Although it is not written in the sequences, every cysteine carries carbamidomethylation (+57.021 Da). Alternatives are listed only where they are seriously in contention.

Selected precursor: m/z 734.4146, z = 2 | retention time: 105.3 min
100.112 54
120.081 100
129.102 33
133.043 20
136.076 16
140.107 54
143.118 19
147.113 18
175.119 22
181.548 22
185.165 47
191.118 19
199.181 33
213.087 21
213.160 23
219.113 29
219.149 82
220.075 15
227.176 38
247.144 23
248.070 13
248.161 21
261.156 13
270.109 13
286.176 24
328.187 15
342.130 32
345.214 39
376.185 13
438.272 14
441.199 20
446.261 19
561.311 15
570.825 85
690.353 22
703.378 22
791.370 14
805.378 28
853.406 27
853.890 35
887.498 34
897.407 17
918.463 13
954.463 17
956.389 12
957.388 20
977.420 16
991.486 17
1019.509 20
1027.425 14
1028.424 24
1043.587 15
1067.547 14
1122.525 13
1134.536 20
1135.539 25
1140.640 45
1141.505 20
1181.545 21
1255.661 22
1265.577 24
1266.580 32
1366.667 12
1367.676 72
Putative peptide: LVDPGVK[Propionyl]AWTPTK (90%)
Elemental formula: C69H110N16O19 | Monoisotopic mass: 1466.8133 Da | Intensity explained: 27% | Organism: Homo sapiens
Annotation:
* 570.825 = y10 2+
* 185.165 = a2
* 1140.640 = y10
* 345.214 = y3
* 887.498 = y7
* 129.102 = y1-H2O
* 213.160 = b2
* 1255.661 = y11
* 703.378 = y6
* 248.161 = y2
* 446.261 = y4
* 147.113 = y1
* 328.187 = b3
* 1043.587 = y9
* 438.272 = int. PGVK[Propionyl]
* 270.109 = int. DPG

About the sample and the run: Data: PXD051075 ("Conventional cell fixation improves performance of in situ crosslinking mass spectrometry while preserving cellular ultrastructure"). The study's record names Escherichia coli and Homo sapiens. The peptides come from proteins digested with trypsin. The spectra come from Orbitrap Eclipse, and fragmentation was by HCD.